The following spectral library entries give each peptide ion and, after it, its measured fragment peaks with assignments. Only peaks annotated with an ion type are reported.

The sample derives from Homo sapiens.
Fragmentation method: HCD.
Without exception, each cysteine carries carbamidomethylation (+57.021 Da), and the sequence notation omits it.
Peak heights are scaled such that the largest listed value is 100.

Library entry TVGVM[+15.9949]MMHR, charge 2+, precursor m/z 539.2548
110.072	3	imm H
129.103	23	int. VG-CO
157.098	3	int. VG
173.129	100	a2
175.119	18	y1
201.124	27	b2
240.135	2	b3-H2O
258.145	17	b3
304.135	2	int. GVM[+15.9949]
312.178	12	y2
329.152	3	y5-CH4SO 2+
361.152	5	y5 2+
407.198	12	y7-CH4SO 2+
410.685	3	y6 2+
439.195	15	y7 2+
443.218	11	y3
488.730	4	y8 2+
574.260	21	y4
657.299	33	y5-CH4SO
721.296	26	y5
813.386	71	y7-CH4SO
877.386	52	y7
Probability: 98%

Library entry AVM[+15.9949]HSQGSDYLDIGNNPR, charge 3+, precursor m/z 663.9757
110.073	2	imm H
136.076	38	imm Y
143.119	7	a2
171.114	2	b2
175.120	6	y1
201.125	9	int. LD-CO
229.119	3	int. LD
249.161	5	int. YL-CO
251.103	2	int. DY-CO
255.146	5	y2-NH3
272.173	15	y2
277.156	2	int. YL
279.100	2	int. DY
335.686	2	y6 2+
369.185	1	y3-NH3
386.216	6	y3
392.184	5	int. DYL
399.225	3	int. LDIG
455.209	2	b4
456.196	2	b9-H2O 2+
465.196	13	b9 2+
500.260	13	y4
537.723	5	b10-H2O 2+
540.256	5	y5-NH3
542.241	3	b5
546.729	6	b10 2+
557.282	100	y5
660.781	7	b12 2+
670.372	42	y6
727.315	2	b7
768.365	6	y14 2+
785.392	99	y7
814.359	2	b8
865.387	8	b9-CH4SO
898.473	15	y8
929.382	44	b9
1028.442	6	b10-CH4SO
1092.447	32	b10
1320.549	11	b12
Probability: 99%

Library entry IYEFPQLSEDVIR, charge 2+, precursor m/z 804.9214
120.081	7	imm F
136.076	29	imm Y
175.120	8	y1
226.120	14	int. PQ
249.160	57	a2
277.156	49	b2
293.113	9	int. YE
387.274	7	y3
406.199	23	b3
520.276	5	y9-NH3 2+
528.796	7	y9 2+
718.375	31	y6
831.456	23	y7
1056.573	100	y9
1203.631	8	y10
Probability: 99%

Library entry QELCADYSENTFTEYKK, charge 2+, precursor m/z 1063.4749
129.102	25	y1-H2O
136.076	10	imm Y
147.113	15	y1
215.139	11	int. EL-CO
243.134	10	int. EL
258.108	8	b2
275.208	25	y2
292.165	17	int. YK
403.163	9	int. ELC
438.271	42	y3
514.198	18	b4-NH3
531.224	29	b4
567.310	22	y4
585.233	10	b5-NH3
602.262	17	b5
668.362	49	y5
699.278	11	b6-H2O
700.268	8	b6-NH3
705.333	9	y11 2+
717.288	18	b6
798.363	11	y13 2+
815.428	27	y6
880.348	14	b7
916.477	21	y7
1030.523	39	y8
1054.472	17	parent-H2O 2+
1054.967	30	parent-NH3 2+
1159.565	35	y9
1229.560	8	y10-NH3
1246.595	100	y10
1409.656	88	y11
1507.649	8	y12-NH3
1524.685	70	y12
1595.721	56	y13
Probability: 95%

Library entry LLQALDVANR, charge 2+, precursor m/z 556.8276
172.109	5	int. QA-CO
175.120	18	y1
199.182	62	a2
200.104	8	int. QA
201.124	9	int. LD-CO
227.177	26	b2
229.119	7	int. LD
242.152	12	int. LQ
272.136	4	y2-NH3
289.163	6	y2
313.190	10	int. LQA
355.236	17	b3
360.201	30	y3
426.274	12	b4
434.738	56	y8-H2O 2+
459.270	51	y4
574.297	57	y5
687.383	55	y6
758.417	100	y7
869.450	26	y8-NH3
886.478	60	y8
999.566	5	y9
Probability: 99%